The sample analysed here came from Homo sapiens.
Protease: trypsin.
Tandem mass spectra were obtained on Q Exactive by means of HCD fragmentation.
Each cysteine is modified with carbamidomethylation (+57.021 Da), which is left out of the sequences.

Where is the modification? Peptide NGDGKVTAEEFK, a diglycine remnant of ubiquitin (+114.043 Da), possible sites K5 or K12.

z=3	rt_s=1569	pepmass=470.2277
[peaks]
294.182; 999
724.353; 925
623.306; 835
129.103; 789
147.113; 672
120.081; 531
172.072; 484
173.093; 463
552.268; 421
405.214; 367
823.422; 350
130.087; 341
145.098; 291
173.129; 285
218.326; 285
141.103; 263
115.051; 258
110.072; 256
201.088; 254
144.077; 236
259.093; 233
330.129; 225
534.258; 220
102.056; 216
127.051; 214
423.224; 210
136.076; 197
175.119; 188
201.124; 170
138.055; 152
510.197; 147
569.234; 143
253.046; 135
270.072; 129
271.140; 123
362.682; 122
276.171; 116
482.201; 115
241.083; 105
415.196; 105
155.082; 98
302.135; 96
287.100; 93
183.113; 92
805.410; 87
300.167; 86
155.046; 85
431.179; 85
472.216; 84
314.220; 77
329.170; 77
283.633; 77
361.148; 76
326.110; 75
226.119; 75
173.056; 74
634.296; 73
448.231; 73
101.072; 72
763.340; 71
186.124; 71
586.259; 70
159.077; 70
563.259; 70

Position of the modification: K5. Written out: NGDGK[GG]VTAEEFK. K5, not K12, is consistent with y2 at 294.182, y5 at 623.306 and y6 at 724.353.

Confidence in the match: 99%
Fragment assignments: [(102.056, "immonium E"), (120.081, "immonium F"), (129.103, "y1-H2O"), (130.087, "y1-NH3"), (144.077, "a2"), (145.098, "TA-CO internal"), (147.113, "y1"), (155.046, "b2-NH3"), (155.082, "TA-H2O internal"), (172.072, "b2"), (173.056, "GD internal"), (173.093, "TA internal"), (173.129, "VT-CO internal"), (183.113, "VT-H2O internal"), (201.088, "AE internal"), (201.124, "VT internal"), (241.083, "EE-H2O internal"), (259.093, "EE internal"), (270.072, "b3-NH3"), (276.171, "y2-H2O"), (287.100, "b3"), (294.182, "y2"), (300.167, "GK[GG] internal"), (302.135, "TAE internal"), (326.110, "b4-H2O"), (330.129, "AEE internal"), (362.682, "y6^2"), (405.214, "y3-H2O"), (415.196, "DGK[GG] internal"), (423.224, "y3"), (431.179, "TAEE internal"), (472.216, "GDGK[GG] internal"), (534.258, "y4-H2O"), (552.268, "y4"), (569.234, "b5-NH3"), (586.259, "b5"), (623.306, "y5"), (724.353, "y6"), (805.410, "y7-H2O"), (823.422, "y7")]